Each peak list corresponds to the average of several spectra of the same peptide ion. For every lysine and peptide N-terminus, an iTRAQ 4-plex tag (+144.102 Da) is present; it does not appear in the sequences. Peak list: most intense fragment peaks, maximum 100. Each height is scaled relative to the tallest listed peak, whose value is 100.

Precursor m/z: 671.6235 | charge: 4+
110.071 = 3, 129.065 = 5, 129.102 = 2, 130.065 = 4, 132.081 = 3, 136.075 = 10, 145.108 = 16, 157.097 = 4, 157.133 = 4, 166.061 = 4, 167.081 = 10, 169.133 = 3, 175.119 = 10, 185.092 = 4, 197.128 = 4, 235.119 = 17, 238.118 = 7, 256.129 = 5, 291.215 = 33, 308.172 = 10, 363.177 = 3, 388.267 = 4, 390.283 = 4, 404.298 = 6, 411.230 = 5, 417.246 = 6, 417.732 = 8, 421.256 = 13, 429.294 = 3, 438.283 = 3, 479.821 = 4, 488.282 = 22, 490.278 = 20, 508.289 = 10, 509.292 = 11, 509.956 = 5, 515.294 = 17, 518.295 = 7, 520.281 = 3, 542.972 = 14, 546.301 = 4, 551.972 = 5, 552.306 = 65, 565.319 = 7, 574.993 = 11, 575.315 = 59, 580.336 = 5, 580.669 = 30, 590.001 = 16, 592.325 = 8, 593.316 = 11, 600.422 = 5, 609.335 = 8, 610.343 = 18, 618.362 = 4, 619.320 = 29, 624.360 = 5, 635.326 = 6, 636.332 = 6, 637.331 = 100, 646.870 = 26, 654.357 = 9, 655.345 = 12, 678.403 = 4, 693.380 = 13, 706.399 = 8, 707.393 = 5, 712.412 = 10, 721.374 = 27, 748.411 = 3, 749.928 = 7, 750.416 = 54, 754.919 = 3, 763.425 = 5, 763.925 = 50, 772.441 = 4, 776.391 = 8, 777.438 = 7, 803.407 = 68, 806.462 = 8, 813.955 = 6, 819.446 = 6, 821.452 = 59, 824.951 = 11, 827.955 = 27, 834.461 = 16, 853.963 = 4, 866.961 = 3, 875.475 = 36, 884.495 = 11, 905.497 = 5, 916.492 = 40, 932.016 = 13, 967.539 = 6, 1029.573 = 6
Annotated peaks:
175.119 → y1 +R
417.246 → y3 +IE
488.282 → y4 +A
575.315 → y5 +S
803.407 → y7 +MP
916.492 → y8 +I
1029.573 → y9 +I
515.294 → y9 2+
824.951 → y14 2+
875.475 → y15 2+ +T
932.016 → y16 2+ +I
967.539 → y17 2+ +A
308.172 → b1 +Y
421.256 → b2 +I
508.289 → b3 +S
637.331 → b4 +E
750.416 → b5 +L
821.452 → b6 +A
646.870 → b10 2+
763.925 → b12 2+ +PH
827.955 → b13 2+ +Q
552.306 → b13 3+
884.495 → b14 2+ +I
590.001 → b14 3+
654.357 → y6-H2O
655.345 → y6-NH3
866.961 → y15-NH3 2+
490.278 → b3-H2O
619.320 → b4-H2O
754.919 → b12-H2O 2+
819.446 → b13-NH3 2+
609.335 → a4
157.097 → internal PS-CO
167.081 → internal PS-H2O
185.092 → internal PS
235.119 → internal PH
238.118 → internal PSA-H2O
256.129 → internal PSA
363.177 → internal PHQ
110.071 → imm(H)
136.075 → imm(Y)
145.108 → whole tag
Sequences that fit:
1. YISELAITTRPHQIIMPSAIER (99%)
Formula: C117[13C]3H199N32[15N]O34S
Theoretical neutral mass: 2682.4649 Da
Share of listed intensity explained: 69%
Bond coverage: 17 of 21
Residues whose order the peaks leave open: T9-R10, P11-H12, M16-P17, I20-E21

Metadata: Sample species: Plasmodium falciparum. The fragmentation method was HCD.